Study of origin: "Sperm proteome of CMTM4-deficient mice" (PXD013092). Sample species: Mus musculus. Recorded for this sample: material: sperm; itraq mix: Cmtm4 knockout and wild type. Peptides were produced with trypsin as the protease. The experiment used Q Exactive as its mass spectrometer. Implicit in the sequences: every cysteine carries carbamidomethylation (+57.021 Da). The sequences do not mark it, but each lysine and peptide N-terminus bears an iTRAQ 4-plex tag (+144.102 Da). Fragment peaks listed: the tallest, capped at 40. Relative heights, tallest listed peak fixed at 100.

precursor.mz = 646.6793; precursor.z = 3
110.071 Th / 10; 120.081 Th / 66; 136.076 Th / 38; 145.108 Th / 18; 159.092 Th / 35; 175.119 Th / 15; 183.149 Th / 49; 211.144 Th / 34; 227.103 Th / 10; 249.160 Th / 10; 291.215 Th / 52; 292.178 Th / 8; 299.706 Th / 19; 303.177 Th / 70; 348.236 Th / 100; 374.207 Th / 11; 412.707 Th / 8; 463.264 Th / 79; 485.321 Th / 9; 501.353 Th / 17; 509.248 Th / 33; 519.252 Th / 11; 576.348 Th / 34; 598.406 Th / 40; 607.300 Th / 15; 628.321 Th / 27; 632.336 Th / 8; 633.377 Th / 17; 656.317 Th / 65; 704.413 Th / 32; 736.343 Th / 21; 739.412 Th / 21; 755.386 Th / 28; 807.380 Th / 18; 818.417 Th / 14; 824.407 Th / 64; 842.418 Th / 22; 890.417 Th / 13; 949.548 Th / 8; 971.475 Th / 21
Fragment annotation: y_1 +K at 291.215 | y_2 +G at 348.236 | y_3 +N(+0.98) at 463.264 | y_4 +L at 576.348 | y_5 +Y at 739.412 | y_7 +PL at 949.548 | b_3 +YSN at 509.248 | b_4 +F at 656.317 | b_5 +V at 755.386 | b_6 +S at 842.418 | b_6-H2O at 824.407 | b_7-H2O at 971.475 | a_4 at 628.321 | int(PL-CO) at 183.149 | int(PL) at 211.144 | int(PLY) at 374.207 | F immonium at 120.081 | Y immonium at 136.076 | intact tag at 145.108
Sequences that fit: {"YSNFVSFPLYLN(+0.98)GK": 0.99}
Mods: deamidation on N12 | Elemental formula: C88[13C]6H136N18[15N]2O24 | Error: -0.9 ppm | Explained intensity: 66% | Source protein: Heat shock protein 75 kDa, mitochondrial (Trap1, Q9CQN1) | Protein positions: 279-292 | Measured neutral mass: 1937.016 Da